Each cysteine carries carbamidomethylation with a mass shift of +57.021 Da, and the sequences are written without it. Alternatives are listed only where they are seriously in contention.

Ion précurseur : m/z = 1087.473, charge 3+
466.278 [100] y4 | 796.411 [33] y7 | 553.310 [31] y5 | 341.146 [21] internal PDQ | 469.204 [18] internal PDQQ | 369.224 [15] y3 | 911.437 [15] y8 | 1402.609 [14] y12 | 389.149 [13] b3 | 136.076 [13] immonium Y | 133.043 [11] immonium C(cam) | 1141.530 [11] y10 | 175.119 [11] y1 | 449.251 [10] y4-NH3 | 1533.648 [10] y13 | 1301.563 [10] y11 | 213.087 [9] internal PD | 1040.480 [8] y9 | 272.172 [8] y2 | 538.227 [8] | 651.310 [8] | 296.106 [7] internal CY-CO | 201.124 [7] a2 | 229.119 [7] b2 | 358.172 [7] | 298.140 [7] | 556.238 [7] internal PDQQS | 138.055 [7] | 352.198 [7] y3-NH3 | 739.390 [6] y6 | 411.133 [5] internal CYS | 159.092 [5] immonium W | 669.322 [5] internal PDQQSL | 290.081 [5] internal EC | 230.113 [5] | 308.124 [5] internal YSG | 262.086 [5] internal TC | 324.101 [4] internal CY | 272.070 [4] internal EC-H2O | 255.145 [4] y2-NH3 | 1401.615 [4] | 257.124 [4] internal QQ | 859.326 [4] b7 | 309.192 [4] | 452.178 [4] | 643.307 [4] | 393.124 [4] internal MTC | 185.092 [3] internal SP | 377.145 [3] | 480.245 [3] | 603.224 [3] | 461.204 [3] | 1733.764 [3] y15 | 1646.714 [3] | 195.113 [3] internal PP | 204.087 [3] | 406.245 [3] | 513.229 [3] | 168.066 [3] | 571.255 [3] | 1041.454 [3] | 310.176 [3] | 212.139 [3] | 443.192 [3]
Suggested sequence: VECYSGYSLPDQQSLMTCTEN(deam)GWSPPPR (prob. 0.99)
Molecular formula: C139H206N36O49S3
Calculated monoisotopic mass: 3259.3897 Da
Explained intensity: 83%
Source protein: Complement factor H (CFH, F7E3H8)
Measured neutral mass: 3259.397 Da
Order taken from the database: V1-E2, Y4-Y7, S8-Q13, S14-L15

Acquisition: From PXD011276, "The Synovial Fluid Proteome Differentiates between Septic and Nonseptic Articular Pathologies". Sample: Equus caballus. The proteins had been digested by trypsin. Recorded on Q Exactive.